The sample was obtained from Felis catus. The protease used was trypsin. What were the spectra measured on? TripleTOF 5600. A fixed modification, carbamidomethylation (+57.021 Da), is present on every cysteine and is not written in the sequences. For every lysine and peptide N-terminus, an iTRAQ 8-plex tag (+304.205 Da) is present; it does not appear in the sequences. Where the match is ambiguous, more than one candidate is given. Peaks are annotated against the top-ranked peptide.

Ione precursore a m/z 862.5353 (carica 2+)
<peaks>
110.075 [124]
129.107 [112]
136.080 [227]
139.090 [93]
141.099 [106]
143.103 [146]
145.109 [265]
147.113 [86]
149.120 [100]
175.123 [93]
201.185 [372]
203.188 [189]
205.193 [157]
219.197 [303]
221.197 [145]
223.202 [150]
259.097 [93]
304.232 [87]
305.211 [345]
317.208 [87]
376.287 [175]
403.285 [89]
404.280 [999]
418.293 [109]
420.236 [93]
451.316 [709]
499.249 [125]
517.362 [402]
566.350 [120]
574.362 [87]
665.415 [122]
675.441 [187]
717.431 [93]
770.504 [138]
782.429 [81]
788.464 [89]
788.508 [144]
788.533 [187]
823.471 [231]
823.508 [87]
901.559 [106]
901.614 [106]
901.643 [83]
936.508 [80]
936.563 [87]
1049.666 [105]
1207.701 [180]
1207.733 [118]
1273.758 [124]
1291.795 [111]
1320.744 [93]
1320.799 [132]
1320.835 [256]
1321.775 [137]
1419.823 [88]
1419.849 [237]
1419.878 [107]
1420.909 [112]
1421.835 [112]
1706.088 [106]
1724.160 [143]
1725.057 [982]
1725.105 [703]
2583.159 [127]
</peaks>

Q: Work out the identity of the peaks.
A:
* 305.21 = cleaved tag
* 376.29 = a1+
* 404.28 = b1+
* 451.32 = y1+
* 517.36 = b2+
* 566.35 = y2+
* 665.42 = y3+
* 675.44 = b4+
* 770.50 = b5-H2O+
* 788.51 = b5+
* 823.47 = y5+
* 901.61 = b6+
* 936.56 = y6+
* 1049.67 = y7+
* 1207.73 = y9+
* 1273.76 = b10+
* 1320.80 = y10+

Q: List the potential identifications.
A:
#1 VIGTLLGTVDK (high)

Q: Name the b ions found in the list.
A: b1, b2, b4, b5, b6 and b10.

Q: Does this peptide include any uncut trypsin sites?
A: No, none.

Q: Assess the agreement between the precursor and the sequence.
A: The m/z should be 862.5425 in theory, so the error is -8.4 ppm.